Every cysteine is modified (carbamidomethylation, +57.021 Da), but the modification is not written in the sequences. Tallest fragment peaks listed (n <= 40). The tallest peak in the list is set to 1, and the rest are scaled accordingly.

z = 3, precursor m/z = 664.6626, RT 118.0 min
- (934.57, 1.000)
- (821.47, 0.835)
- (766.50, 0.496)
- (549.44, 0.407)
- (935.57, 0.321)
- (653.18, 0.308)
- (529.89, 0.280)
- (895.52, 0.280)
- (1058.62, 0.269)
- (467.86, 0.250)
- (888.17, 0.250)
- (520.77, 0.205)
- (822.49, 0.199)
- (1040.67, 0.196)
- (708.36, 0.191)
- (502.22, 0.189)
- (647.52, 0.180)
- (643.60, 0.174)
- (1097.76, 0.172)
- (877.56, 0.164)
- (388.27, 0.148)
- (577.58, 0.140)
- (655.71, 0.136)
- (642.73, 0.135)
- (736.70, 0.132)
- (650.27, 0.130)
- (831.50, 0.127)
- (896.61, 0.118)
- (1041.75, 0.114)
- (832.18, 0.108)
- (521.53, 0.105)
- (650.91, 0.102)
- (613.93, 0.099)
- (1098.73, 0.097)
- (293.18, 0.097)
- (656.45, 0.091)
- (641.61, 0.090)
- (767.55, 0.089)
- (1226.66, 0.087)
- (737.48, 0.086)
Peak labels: y4 (388.27), b7 2+ (467.86), y9 2+ (529.89), b8 2+ (549.44), y10-H2O 2+ (577.58), b9 2+ (613.93), y6-H2O (647.52), b5 (708.36), y7 (766.50), y7 M+1 (767.55), b6 (821.47), b6 M+1 (822.49), b13 2+ (831.50), y8-H2O (877.56), b14 2+ or y15-H2O 2+ (888.17), y8 (895.52), y8 M+1 (896.61), b7 (934.57), b7 M+1 (935.57), y9 (1058.62), b9 (1226.66)
Candidate peptides:
#1 [+43.0058]-RTYDEILYETYNGIAK | likely
Observed mass: 1990.966 Da

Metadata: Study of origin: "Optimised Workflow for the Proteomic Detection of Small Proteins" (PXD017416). The sample under study is from Bacillus subtilis subsp. subtilis str. 168. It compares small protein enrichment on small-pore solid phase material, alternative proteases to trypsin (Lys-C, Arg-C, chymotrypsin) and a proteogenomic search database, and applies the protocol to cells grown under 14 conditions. Sample conditions: strain: 168 trp+; material: cells; extract: Lys-C digest; method: LTQ Orbitrap Elite, CID. Enzyme: trypsin. Fragment ions were generated by CID. Expect fragment mass errors of up to 0.5 m/z.